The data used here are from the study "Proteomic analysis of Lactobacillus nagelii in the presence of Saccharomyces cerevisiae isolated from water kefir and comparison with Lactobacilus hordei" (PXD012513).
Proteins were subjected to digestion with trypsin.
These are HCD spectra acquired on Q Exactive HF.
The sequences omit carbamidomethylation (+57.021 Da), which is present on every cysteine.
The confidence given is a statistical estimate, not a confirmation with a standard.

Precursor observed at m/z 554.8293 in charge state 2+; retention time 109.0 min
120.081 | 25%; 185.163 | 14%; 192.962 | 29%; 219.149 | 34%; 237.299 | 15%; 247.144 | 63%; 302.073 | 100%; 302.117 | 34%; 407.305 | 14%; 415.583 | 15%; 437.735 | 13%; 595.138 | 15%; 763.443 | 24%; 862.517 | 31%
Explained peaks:
763.443  y6
862.517  y7
247.144  b2
219.149  a2
120.081  imm F
Best candidate: VFVLTNIFR, 0.90
Modifications: none
Elemental formula: C54H85N13O12
Monoisotopic mass: 1107.6441 Da
Error: -0.0 ppm
Explained intensity: 42%
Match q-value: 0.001
Order not fixed by the main ion series: V1-F2, L4-R9